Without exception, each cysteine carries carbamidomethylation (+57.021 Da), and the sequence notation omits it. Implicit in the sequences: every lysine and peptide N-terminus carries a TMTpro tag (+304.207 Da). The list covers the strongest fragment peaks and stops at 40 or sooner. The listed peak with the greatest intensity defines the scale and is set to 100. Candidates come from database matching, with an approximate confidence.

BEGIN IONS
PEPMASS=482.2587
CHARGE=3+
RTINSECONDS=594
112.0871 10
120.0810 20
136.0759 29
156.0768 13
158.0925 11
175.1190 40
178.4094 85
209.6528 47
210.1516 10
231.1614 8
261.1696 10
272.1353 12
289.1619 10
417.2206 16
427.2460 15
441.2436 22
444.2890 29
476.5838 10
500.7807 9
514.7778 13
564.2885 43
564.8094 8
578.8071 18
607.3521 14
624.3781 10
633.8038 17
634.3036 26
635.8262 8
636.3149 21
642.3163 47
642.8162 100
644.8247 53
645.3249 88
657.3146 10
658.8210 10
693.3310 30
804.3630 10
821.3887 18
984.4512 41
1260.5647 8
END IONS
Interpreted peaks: 175.1190 y1; 289.1619 y2; 417.2206 y3; 564.2885 y4; 693.3310 y5; 821.3887 y6; 984.4512 y7; 231.1614 b1(2+); 624.3781 b2; 441.2436 b4(2+); 514.7778 b5(2+); 578.8071 b6(2+); 635.8262 b7(2+); 158.0925 y1-NH3; 272.1353 y2-NH3; 804.3630 y6-NH3; 607.3521 b2-NH3; 476.5838 p-NH3(3+); 112.0871 imm R-NH3; 120.0810 imm F; 136.0759 imm Y
Top candidate: RYQEFQNR [99%]
Modified residues: only the fixed ones
Chemical formula: C57[13C]7H98N18[15N]2O18
Calculated monoisotopic mass: 1443.7544 Da
Error: -0.1 ppm
Intensity explained: 39%
Cleavages seen: 7 of 7
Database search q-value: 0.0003
From protein: 1-phosphatidylinositol 4,5-bisphosphate phosphodiesterase beta-3 (PLCB3, Q01970)
Protein positions: 1030-1037
Species: Homo sapiens
Neutral mass: 1443.754 Da

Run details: Sample organism: Homo sapiens. Experimental condition: strain: HCT116; material: cell lysate; extract: soluble fraction after 48-58 °C heat gradient; multiplexed treatments: water control, O-acetyl-ADP-ribose, ADP-ribose, nicotinamide, NAD, AMP (1 mM each). The enzyme used for digestion was trypsin. Instrument: Orbitrap Fusion Lumos; fragmentation: HCD.